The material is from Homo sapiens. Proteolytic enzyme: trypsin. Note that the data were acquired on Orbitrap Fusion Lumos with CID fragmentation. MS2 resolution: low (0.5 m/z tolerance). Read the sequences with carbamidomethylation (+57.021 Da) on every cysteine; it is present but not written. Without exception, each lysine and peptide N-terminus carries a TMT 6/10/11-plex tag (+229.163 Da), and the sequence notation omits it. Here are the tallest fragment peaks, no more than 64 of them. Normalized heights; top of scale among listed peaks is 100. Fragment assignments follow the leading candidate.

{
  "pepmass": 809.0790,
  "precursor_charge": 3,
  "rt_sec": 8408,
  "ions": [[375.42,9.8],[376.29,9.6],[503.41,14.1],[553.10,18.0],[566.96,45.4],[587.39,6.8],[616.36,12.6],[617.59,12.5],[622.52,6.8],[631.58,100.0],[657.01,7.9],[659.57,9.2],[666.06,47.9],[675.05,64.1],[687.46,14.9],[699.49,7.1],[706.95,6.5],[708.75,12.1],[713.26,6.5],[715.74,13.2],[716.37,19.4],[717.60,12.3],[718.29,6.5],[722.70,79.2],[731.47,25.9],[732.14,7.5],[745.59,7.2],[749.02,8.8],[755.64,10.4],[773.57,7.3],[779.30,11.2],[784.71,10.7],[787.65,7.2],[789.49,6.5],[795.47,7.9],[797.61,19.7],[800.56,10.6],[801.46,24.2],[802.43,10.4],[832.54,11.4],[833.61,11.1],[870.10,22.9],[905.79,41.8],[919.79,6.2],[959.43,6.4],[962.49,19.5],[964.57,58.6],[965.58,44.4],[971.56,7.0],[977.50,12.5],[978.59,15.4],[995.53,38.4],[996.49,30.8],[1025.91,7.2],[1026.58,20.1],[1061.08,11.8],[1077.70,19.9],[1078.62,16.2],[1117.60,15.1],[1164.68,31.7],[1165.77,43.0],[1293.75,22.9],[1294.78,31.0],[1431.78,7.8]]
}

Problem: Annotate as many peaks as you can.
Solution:
y3+ +SLR 375.42
y4+ +Q 503.41
y6+ +AL 687.46
y7+ +N 801.46
y8+ +Y 964.57
y9+ +L 1077.70
y10+ +S 1164.68
y11+ +E 1293.75
y12++ +H 716.37
y13++ +Y 797.61
y17+++ 657.01
b3+ +EVE 587.39
b5+ +GT 745.59
b6+ +S 832.54
b7+ +Y 995.53
b8++ +H 566.96
b9++ +E 631.58
b10++ +S 675.05
b11++ +L 731.47
b13++ +YN 870.10
b14++ +A 905.79
y12-H2O++ 706.95
b7-H2O+ 977.50
b9-H2O++ 622.52
b10-H2O++ 666.06
y5+ or a4+ 616.36
y7+ M+1 802.43
y8+ M+1 965.58
b7+ M+1 996.49
y9+ M+1 1078.62

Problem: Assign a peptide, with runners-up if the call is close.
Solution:
  EVEGTSYHESLYNALQSLR (99%)

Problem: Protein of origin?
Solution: Serine-protein kinase ATM (ATM, Q13315), residues 2118 to 2136.